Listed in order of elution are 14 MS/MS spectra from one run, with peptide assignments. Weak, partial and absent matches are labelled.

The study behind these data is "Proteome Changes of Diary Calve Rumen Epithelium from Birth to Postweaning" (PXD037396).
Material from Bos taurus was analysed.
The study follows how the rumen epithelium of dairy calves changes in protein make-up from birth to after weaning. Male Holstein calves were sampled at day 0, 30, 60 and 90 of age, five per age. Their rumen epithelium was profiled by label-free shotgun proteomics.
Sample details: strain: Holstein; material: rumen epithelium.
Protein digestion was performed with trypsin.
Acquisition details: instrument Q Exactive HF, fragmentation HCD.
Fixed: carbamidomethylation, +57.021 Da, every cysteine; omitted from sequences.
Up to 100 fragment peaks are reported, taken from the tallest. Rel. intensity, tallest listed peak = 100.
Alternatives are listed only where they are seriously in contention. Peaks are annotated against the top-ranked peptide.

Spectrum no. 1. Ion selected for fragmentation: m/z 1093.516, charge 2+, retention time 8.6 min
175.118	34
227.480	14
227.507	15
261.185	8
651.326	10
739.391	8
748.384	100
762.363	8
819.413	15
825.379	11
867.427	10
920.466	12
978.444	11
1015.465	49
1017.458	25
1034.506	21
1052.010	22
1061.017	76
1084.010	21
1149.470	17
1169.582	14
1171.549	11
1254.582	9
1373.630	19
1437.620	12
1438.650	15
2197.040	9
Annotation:
175.118 → y1
651.326 → y6
748.384 → y7
819.413 → y8
920.466 → y9
1034.506 → y10
1171.549 → y11
867.427 → b8
1437.620 → b13
1373.630 → b13-CH4SO
1084.010 → precursor-H2O²⁺
Sequence: LTVASHEEM[Oxidation]HNTAPPGQGHR isolated at M+1 [90%]
Residues whose order the peaks leave open: L1-E8, P15-H19

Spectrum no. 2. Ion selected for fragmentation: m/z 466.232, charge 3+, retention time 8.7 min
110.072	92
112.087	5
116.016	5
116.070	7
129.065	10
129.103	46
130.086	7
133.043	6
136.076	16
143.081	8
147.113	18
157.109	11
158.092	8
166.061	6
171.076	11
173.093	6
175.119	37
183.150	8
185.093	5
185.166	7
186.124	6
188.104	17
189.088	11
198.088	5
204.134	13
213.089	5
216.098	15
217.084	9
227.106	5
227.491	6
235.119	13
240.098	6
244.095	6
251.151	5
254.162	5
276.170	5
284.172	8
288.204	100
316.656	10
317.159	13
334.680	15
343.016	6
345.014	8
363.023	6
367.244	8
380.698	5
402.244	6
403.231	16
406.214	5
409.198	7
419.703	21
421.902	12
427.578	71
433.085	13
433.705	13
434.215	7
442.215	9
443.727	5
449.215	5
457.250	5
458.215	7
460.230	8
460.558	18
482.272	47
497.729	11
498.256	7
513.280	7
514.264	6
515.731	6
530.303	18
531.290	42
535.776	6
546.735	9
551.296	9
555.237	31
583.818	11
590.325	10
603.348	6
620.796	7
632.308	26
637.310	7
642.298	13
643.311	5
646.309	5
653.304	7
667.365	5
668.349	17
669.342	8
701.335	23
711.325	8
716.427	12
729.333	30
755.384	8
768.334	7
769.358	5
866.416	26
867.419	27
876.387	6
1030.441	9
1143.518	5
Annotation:
175.119 → y1
288.204 → y2
403.231 → y3
531.290 → y4
668.349 → y5
334.680 → y5²⁺
755.384 → y6
458.215 → y7²⁺
1030.441 → y8
515.731 → y8²⁺
1143.518 → y9
620.796 → y10²⁺
254.162 → b2
367.244 → b3
482.272 → b4
642.298 → b5
729.333 → b6
433.705 → b7²⁺
497.729 → b8²⁺
555.237 → b9²⁺
157.109 → y1-H2O
158.092 → y1-NH3
513.280 → y4-H2O
514.264 → y4-NH3
711.325 → b6-H2O
546.735 → b9-NH3²⁺
460.230 → precursor-H2O³⁺
460.558 → precursor-NH3³⁺
216.098 → int. QN[Deamidated]-CO
244.095 → int. QN[Deamidated]
110.072 → imm H
112.087 → imm R-NH3
133.043 → imm C(cam)
Sequence: RPIDCSHQN[Deamidated]LR [99%]
Residues whose order the peaks leave open: none

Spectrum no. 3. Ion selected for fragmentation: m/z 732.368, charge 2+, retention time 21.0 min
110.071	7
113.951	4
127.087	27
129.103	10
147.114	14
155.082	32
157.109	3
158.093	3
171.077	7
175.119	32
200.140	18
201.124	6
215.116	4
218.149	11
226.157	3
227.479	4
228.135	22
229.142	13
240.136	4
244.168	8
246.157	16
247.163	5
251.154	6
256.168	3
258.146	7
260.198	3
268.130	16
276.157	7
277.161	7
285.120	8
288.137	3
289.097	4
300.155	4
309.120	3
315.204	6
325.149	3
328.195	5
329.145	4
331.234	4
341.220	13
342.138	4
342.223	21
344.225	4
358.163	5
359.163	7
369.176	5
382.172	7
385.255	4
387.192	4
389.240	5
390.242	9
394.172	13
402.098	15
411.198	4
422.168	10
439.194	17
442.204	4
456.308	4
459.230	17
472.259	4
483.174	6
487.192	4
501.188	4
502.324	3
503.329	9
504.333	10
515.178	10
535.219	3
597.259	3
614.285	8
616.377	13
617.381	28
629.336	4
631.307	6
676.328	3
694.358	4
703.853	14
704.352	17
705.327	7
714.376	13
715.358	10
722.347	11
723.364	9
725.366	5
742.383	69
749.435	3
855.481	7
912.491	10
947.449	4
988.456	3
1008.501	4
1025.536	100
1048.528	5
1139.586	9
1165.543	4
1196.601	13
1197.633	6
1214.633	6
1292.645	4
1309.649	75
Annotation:
175.119 → y1
459.230 → y4
629.336 → y6
742.383 → y7
912.491 → y9
1025.536 → y10
1139.586 → y11
1196.601 → y12
1309.649 → y13
703.853 → y14²⁺
155.082 → b2
268.130 → b3
325.149 → b4
439.194 → b5
722.347 → b8
157.109 → y1-H2O
158.093 → y1-NH3
442.204 → y4-NH3
725.366 → y7-NH3
1008.501 → y10-NH3
422.168 → b5-NH3
535.219 → b6-NH3
705.327 → b8-NH3
127.087 → a2
240.136 → a3
411.198 → a5
723.364 → precursor-H2O²⁺
171.077 → int. P[Oxidation]G
285.120 → int. P[Oxidation]GN
382.172 → int. PP[Oxidation]GN
704.352 → y14²⁺+i
Sequence: GPP[Oxidation]GNP[Oxidation]GLP[Oxidation]GLP[Oxidation]GNR [75%]

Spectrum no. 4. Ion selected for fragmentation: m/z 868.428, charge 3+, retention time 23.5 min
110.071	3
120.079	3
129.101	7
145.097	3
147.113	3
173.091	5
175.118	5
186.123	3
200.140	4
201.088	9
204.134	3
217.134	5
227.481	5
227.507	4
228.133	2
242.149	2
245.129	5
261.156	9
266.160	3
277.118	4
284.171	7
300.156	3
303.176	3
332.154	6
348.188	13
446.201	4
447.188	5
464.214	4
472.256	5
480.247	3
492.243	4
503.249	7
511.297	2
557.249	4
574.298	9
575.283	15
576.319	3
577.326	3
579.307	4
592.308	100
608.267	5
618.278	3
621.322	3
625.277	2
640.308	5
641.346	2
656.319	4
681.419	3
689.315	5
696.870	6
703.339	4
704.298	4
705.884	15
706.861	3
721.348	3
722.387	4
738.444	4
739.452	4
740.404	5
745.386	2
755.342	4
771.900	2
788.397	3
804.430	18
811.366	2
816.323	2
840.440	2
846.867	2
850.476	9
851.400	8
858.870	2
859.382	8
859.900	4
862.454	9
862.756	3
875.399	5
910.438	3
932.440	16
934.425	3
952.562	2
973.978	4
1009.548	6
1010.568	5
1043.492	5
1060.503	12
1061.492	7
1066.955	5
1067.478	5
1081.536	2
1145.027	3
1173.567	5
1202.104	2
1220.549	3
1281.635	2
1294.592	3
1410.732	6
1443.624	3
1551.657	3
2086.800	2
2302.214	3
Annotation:
175.118 → y1
303.176 → y2
503.249 → y4
618.278 → y5
689.315 → y6
788.397 → y7
875.399 → y8
932.440 → y9
1060.503 → y10
1173.567 → y11
973.978 → y17²⁺
201.088 → b2
557.249 → b5
656.319 → b6
771.900 → b13²⁺
1043.492 → y10-NH3
173.091 → a2
Sequence: AEIENVKKQCQTLQGSVADAEQR isolated at M+1 [65%]; or AEIENVKKQ[Deamidated]CQTLQGSVADAEQR [10%]; or AEIENVKKQCQ[Deamidated]TLQGSVADAEQR [10%]

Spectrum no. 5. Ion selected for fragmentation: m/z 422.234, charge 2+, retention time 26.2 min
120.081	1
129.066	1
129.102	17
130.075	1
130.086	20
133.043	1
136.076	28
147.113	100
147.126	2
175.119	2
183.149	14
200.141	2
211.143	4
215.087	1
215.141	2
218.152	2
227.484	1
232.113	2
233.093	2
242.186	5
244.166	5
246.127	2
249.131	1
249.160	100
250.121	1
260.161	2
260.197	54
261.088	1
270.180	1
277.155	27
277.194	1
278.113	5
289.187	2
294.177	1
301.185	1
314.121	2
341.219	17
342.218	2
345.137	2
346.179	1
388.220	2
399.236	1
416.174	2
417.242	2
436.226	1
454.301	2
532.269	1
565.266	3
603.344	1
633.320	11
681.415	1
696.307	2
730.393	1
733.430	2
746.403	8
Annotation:
147.113 → y1
218.152 → y2
289.187 → y3
417.242 → y4
532.269 → y5
633.320 → y6
746.403 → y7
211.143 → b2
129.102 → y1-H2O
130.086 → y1-NH3
200.141 → y2-H2O
399.236 → y4-H2O
294.177 → b3-H2O
183.149 → a2
345.137 → int. TDQ
416.174 → int. TDQA
Sequence: PLTDQAAK [99%]
Residues whose order the peaks leave open: none

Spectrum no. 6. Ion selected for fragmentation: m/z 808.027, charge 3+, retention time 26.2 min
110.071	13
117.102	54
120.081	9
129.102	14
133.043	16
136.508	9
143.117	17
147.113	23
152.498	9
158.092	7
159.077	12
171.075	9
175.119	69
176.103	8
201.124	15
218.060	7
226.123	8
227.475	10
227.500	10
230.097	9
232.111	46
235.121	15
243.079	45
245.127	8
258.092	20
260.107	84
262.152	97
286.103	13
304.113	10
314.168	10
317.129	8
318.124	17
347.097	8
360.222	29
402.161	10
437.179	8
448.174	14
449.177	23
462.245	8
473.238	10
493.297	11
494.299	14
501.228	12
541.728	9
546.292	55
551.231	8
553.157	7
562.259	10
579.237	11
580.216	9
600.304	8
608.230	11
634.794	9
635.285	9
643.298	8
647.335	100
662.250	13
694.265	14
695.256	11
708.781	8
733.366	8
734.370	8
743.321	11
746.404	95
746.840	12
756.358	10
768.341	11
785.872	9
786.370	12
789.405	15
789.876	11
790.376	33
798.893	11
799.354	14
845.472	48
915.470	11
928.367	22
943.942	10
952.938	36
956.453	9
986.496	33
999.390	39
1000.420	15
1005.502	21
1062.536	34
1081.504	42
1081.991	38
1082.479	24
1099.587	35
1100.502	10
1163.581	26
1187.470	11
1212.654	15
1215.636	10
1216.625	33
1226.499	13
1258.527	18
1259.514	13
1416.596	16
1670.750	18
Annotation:
147.113 → y1
360.222 → y3
546.292 → y5
647.335 → y6
746.404 → y7
845.472 → y8
1005.502 → y9
1062.536 → y10
1163.581 → y11
1670.750 → y16
952.938 → y18²⁺
1081.504 → y20²⁺
260.107 → b2
1187.470 → b10
708.781 → b13²⁺
129.102 → y1-H2O
943.942 → y18-H2O²⁺
232.111 → a2
317.129 → int. GCV
402.161 → int. TGEN
437.179 → int. PHSD
579.237 → int. PCPHS
694.265 → int. PCPHSD
110.071 → imm H
120.081 → imm F
133.043 → imm C(cam)
Sequence: VCPCPHSDSFATGCVVTGENVK isolated at M+1 [99%]
Residues whose order the peaks leave open: V1-C2, P3-C4, P5-H6, S7-F10, G18-E19, N20-V21

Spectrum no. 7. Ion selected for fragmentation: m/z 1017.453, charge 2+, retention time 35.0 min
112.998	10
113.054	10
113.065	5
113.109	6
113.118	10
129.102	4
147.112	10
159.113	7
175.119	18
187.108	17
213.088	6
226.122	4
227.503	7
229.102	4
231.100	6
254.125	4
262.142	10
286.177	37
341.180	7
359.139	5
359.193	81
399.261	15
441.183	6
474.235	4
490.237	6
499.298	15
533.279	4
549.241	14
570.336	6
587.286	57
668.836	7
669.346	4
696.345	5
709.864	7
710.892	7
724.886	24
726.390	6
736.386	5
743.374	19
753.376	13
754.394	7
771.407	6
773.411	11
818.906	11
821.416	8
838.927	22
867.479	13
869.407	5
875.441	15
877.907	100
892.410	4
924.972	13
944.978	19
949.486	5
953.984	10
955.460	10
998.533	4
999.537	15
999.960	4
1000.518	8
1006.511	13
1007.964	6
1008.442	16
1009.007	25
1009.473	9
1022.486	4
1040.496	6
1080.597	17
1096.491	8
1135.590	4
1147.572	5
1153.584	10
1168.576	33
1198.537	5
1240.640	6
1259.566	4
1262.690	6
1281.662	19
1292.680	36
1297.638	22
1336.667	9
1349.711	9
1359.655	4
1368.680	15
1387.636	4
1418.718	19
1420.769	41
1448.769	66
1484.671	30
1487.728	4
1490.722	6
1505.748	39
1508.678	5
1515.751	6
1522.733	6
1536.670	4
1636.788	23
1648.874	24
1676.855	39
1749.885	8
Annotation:
175.119 → y1
892.410 → y8
1096.491 → y10
1259.566 → y11
1387.636 → y13
1484.671 → y14
877.907 → y16²⁺
549.241 → b4
1198.537 → b11
869.407 → y16-NH3²⁺
1007.964 → precursor-H2O²⁺
1008.442 → precursor-NH3²⁺
Sequence: YDNRPGAYGFGYGYGYGR isolated at M+1 [85%]
Residues whose order the peaks leave open: Y1-D2, N3-R4, G6-A7, G9-F10, Y12-G17

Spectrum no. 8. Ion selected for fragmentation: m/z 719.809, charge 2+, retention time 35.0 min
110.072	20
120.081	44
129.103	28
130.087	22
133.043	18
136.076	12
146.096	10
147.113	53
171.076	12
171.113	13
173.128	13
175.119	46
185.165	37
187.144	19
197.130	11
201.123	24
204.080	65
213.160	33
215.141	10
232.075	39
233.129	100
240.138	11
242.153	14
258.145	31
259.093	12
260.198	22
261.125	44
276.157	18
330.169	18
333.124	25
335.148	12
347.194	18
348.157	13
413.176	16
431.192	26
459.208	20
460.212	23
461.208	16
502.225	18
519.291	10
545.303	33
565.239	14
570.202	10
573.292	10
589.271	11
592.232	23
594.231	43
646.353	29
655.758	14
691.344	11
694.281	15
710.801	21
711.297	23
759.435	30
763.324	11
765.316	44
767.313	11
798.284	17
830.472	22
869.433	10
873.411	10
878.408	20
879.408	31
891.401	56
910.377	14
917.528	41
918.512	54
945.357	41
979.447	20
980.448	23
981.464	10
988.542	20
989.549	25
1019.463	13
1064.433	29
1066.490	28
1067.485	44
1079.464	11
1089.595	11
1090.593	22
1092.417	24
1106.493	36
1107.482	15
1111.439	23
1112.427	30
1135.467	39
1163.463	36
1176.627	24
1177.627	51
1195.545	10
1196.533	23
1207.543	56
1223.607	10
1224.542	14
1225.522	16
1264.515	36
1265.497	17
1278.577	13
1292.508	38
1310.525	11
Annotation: nothing assigned
Sequence: none found

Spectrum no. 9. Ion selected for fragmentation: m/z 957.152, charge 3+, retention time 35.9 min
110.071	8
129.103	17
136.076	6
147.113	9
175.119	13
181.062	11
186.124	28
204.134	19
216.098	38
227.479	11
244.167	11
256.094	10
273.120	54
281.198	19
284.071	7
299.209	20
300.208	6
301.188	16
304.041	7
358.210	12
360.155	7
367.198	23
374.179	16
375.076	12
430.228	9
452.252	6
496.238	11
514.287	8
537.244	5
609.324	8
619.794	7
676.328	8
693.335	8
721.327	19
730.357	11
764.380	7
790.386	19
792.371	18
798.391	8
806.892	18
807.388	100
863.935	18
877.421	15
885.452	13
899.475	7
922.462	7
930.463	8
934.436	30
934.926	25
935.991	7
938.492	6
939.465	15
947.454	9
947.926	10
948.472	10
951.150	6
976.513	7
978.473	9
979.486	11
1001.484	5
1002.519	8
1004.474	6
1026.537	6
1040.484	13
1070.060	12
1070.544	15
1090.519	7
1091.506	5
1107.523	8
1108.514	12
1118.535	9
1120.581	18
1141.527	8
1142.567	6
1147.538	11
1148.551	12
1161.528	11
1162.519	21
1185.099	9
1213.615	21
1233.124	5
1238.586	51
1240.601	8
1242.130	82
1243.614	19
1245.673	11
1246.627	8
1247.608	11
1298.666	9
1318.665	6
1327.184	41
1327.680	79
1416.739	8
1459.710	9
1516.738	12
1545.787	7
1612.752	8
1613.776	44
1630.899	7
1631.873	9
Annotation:
175.119 → y1
693.335 → y6
790.386 → y7
877.421 → y8
1040.484 → y9
1141.527 → y10
1238.586 → y11
619.794 → y11²⁺
1026.537 → y18²⁺
1070.060 → y19²⁺
1120.581 → y20²⁺
1185.099 → y21²⁺
1213.615 → y22²⁺
1242.130 → y23²⁺
1298.666 → y24²⁺
1327.184 → y25²⁺
216.098 → b2
273.120 → b3
1233.124 → y23-H2O²⁺
1318.665 → y25-NH3²⁺
256.094 → b3-NH3
951.150 → precursor-NH3³⁺
136.076 → imm Y
1327.680 → y25²⁺+i
Sequence: SQGLGGETSTFRPIAKPTYSPASWSSR isolated at M+1 [99%]
Residues whose order the peaks leave open: S1-Q2, T10-K16, A22-S26

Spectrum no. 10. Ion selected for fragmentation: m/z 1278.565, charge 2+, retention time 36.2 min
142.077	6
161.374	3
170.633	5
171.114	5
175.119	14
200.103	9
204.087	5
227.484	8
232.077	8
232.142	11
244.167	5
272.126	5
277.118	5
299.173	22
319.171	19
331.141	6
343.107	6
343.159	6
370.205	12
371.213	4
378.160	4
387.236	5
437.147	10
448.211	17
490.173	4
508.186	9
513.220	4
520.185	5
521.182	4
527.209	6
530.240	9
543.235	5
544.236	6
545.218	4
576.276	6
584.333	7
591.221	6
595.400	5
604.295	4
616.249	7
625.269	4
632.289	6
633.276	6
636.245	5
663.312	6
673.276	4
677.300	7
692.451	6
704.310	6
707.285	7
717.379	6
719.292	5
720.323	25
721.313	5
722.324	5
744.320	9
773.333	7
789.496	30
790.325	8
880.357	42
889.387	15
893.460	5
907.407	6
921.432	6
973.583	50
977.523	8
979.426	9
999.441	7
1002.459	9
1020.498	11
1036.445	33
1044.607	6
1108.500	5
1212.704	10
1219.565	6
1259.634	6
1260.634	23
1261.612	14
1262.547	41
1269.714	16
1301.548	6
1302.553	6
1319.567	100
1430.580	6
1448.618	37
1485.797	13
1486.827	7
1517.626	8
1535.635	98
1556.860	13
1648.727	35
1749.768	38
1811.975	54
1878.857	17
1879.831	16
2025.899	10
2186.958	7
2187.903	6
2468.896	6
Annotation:
175.119 → y1
232.142 → y2
319.171 → y3
448.211 → y4
576.276 → y5
663.312 → y6
720.323 → y7
880.357 → y8
979.426 → y9
1036.445 → y10
1262.547 → y12
1319.567 → y13
1448.618 → y14
1535.635 → y15
1648.727 → y16
1749.768 → y17
2025.899 → y19
171.114 → b2
299.173 → b3
370.205 → b4
530.240 → b5
677.300 → b6
907.407 → b8
1020.498 → b9
1301.548 → y13-H2O
1302.553 → y13-NH3
1430.580 → y14-H2O
1517.626 → y15-H2O
513.220 → b5-NH3
889.387 → b8-H2O
1002.459 → b9-H2O
200.103 → int. AQ
232.077 → int. AC
277.118 → int. FE
437.147 → int. CFE
508.186 → int. ACFE
Sequence: VAQACFETLSEGPEGVCGSQESGR isolated at M+1 [99%]
Residues whose order the peaks leave open: V1-A2, P13-E14

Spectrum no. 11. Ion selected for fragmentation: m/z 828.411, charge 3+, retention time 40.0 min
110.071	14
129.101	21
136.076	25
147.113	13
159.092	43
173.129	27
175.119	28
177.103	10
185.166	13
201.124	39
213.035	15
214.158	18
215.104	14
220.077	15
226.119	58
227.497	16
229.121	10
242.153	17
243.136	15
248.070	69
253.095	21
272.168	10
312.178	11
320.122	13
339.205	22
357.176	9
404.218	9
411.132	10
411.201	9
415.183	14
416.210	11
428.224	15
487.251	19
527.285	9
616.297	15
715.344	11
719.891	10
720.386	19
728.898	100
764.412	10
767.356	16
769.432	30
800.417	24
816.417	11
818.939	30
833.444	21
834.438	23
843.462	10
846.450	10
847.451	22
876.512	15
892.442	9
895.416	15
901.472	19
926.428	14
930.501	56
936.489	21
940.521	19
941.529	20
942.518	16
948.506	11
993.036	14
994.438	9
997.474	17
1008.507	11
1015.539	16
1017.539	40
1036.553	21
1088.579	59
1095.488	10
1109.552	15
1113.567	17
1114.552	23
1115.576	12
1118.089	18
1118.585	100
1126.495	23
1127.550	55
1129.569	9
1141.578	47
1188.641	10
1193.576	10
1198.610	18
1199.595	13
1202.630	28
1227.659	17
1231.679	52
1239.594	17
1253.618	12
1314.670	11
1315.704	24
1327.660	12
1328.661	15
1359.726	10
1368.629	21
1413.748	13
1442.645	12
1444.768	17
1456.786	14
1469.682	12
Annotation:
147.113 → y1
876.512 → y7
1088.579 → y9
1202.630 → y10
1315.704 → y11
1444.768 → y12
843.462 → y14²⁺
936.489 → y16²⁺
993.036 → y17²⁺
1036.553 → y18²⁺
1118.089 → y19²⁺
248.070 → b2
411.132 → b3
129.101 → y1-H2O
834.438 → y14-H2O²⁺
892.442 → y15-NH3²⁺
1109.552 → y19-NH3²⁺
1095.488 → b19-H2O²⁺
220.077 → a2
136.076 → imm Y
1118.585 → y19²⁺+i
Sequence: SCYSLADQLELNPDFSRPNKK isolated at M+1 [99%]
Residues whose order the peaks leave open: S1-C2, A6-D7, Q8-L9, P13-D14, F15-K20

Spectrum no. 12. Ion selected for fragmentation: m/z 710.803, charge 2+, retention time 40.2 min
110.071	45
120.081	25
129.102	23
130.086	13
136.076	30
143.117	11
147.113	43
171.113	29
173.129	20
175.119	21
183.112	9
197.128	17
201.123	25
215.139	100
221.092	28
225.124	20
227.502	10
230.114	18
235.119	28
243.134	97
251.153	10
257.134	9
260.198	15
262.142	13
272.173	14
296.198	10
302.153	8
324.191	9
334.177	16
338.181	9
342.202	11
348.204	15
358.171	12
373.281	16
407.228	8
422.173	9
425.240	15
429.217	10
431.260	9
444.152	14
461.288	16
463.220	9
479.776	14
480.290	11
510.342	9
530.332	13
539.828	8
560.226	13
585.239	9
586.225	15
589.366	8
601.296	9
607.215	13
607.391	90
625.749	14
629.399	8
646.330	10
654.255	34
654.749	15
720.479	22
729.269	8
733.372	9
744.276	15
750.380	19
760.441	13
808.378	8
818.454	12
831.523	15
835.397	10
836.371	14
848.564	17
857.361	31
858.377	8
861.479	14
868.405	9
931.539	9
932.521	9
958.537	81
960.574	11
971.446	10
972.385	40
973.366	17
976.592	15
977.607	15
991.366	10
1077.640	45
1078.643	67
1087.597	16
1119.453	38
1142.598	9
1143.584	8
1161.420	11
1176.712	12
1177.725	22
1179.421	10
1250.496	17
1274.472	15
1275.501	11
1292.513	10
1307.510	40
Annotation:
147.113 → y1
262.142 → y2
422.173 → y3
585.239 → y4
972.385 → y7
1119.453 → y8
560.226 → y8²⁺
1250.496 → y9
625.749 → y9²⁺
1307.510 → y10
654.255 → y10²⁺
171.113 → b2
302.153 → b3
586.225 → b5
836.371 → b7
1274.472 → b10
129.102 → y1-H2O
130.086 → y1-NH3
143.117 → a2
808.378 → a7
110.071 → imm H
120.081 → imm F
136.076 → imm Y
Sequence: LGMFDLHYCDK + a sodium ion in place of a proton (+21.982 Da) (site open) [90%]

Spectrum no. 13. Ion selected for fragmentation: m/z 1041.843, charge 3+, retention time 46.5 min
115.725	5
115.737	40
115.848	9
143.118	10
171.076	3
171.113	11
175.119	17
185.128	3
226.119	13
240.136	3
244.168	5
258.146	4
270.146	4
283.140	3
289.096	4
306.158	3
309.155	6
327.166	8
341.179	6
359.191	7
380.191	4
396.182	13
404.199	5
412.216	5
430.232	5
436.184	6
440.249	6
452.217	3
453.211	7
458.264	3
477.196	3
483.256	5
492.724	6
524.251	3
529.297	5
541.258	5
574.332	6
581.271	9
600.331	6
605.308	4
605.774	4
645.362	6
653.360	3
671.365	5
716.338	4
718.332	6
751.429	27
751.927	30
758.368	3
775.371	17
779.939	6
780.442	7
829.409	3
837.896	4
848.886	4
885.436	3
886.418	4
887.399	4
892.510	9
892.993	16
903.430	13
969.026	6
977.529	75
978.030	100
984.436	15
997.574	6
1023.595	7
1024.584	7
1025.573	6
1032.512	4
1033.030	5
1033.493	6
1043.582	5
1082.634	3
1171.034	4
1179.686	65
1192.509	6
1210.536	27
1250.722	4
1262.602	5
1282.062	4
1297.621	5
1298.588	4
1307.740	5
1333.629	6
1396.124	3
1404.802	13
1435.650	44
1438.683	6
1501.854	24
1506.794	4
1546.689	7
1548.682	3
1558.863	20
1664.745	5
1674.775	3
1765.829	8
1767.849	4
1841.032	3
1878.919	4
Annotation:
244.168 → y2
404.199 → y3
541.258 → y4
887.399 → y7
984.436 → y8
492.724 → y8²⁺
1210.536 → y10
605.774 → y10²⁺
1435.650 → y12
718.332 → y12²⁺
1664.745 → y14
1765.829 → y15
1878.919 → y16
1297.621 → y23²⁺
171.113 → b2
258.146 → b3
458.264 → b5
529.297 → b6
600.331 → b7
671.365 → b8
1192.509 → y10-H2O
1546.689 → y13-NH3
240.136 → b3-H2O
327.166 → b4-H2O
440.249 → b5-H2O
653.360 → b8-H2O
143.118 → a2
359.191 → int. SSLA
452.217 → int. PQPE
Sequence: AVSSLAAALCQTALTTQPQPEPCSVHCPK isolated at M+1 [90%]; or AVSSLAAALCQ[Deamidated]TALTTQPQPEPCSVHCPK [10%]
Residues whose order the peaks leave open: A1-V2, S4-L5, L9-A13, T16-Q17, P18-Q19, P20-E21, C23-V25, P28-K29

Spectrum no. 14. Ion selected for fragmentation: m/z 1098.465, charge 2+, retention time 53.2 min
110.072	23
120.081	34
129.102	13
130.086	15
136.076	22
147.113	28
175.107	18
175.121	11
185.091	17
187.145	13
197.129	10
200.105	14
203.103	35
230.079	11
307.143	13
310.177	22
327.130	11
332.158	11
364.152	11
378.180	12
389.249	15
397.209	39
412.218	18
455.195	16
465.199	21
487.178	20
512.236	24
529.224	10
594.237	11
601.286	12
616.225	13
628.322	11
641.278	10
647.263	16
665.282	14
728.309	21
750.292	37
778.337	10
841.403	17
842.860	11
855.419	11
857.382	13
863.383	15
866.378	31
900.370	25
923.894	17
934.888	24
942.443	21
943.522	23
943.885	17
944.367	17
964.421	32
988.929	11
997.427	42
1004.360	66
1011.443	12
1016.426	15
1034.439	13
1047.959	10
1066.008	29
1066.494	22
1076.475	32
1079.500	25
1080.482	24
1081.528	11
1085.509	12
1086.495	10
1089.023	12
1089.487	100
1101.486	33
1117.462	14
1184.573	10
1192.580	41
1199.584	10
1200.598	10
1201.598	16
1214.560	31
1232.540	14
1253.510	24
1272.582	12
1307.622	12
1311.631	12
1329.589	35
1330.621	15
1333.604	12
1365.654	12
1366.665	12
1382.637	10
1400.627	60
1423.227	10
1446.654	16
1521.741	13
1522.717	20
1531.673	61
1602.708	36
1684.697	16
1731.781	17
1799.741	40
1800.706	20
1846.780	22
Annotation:
147.113 → y1
310.177 → y2
397.209 → y3
512.236 → y4
641.278 → y5
728.309 → y6
841.403 → y7
942.443 → y8
1079.500 → y9
1192.580 → y10
1329.589 → y11
1400.627 → y12
1531.673 → y13
1602.708 → y14
866.378 → y15²⁺
1846.780 → y16
923.894 → y16²⁺
997.427 → y17²⁺
1047.959 → y18²⁺
203.103 → b2
465.199 → b4
594.237 → b5
665.282 → b6
1004.360 → b9
1117.462 → b10
778.337 → b14²⁺
1684.697 → b15
842.860 → b15²⁺
1799.741 → b16
900.370 → b16²⁺
943.885 → b17²⁺
129.102 → y1-H2O
130.086 → y1-NH3
1382.637 → y12-H2O
857.382 → y15-H2O²⁺
185.091 → b2-H2O
332.158 → b3-H2O
647.263 → b6-H2O
934.888 → b17-H2O²⁺
1016.426 → b18-H2O²⁺
175.107 → a2
364.152 → int. TFD
110.072 → imm H
120.081 → imm F
136.076 → imm Y
Sequence: TTFDEAMADLHTLSEDSYK with a sodium ion in place of a proton (+21.982 Da) (unlocalised) [90%]